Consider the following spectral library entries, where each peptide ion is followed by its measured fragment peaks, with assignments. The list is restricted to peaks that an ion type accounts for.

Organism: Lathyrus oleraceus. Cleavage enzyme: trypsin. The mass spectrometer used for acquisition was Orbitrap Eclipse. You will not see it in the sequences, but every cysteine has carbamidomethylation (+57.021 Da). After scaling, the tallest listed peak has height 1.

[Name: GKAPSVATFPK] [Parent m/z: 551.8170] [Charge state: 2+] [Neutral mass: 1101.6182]
Peak	m/z	Rel. Int.	Annotation
1	846.474	1.000	y8
2	129.102	0.524	y1-H2O
3	186.124	0.523	b2
4	917.511	0.433	y9
5	257.162	0.335	b3
6	239.151	0.306	b3-H2O
7	423.741	0.229	y8²⁺
8	244.166	0.220	y2
9	749.421	0.151	y7
10	84.081	0.122	immonium K-NH3
11	563.321	0.108	y5
12	603.315	0.105	internal PSVATF
13	391.235	0.086	y3
14	169.097	0.072	b2-NH3
15	492.283	0.070	y4
16	662.389	0.064	y6
17	355.199	0.059	internal APSV
18	240.135	0.058	b3-NH3
19	459.260	0.050	y9²⁺
20	456.246	0.041	internal PSVAT
21	226.156	0.040	y2-H2O
22	828.465	0.039	y8-H2O
23	859.469	0.037	b9
24	147.113	0.032	y1
25	120.081	0.030	immonium F
26	168.113	0.026	b2-H2O
Estimated confidence: 99%

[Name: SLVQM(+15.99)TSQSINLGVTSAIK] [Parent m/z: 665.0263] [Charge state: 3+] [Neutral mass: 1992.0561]
Peak	m/z	Rel. Int.	Annotation
1	675.405	1.000	y7
2	902.532	0.824	y9
3	173.129	0.578	a2
4	788.489	0.341	y8
5	519.315	0.324	y5
6	201.124	0.282	b2
7	960.447	0.203	b9-H2O
8	228.135	0.171	internal VQ
9	618.383	0.167	y6
10	129.102	0.148	y1-H2O
11	885.505	0.142	y9-NH3
12	978.456	0.140	b9
13	341.219	0.138	internal LVQ
14	418.267	0.128	y4
15	200.139	0.122	internal VQ-CO
16	891.428	0.115	b8
17	300.193	0.111	b3
18	1102.641	0.106	y11
19	147.113	0.095	y1
20	1015.615	0.094	y10
21	575.289	0.087	b5
22	315.167	0.082	internal SIN
23	873.415	0.080	b8-H2O
24	763.367	0.075	b7
25	130.086	0.069	y1-NH3
26	511.290	0.068	b5-CH4SO
Estimated confidence: 99%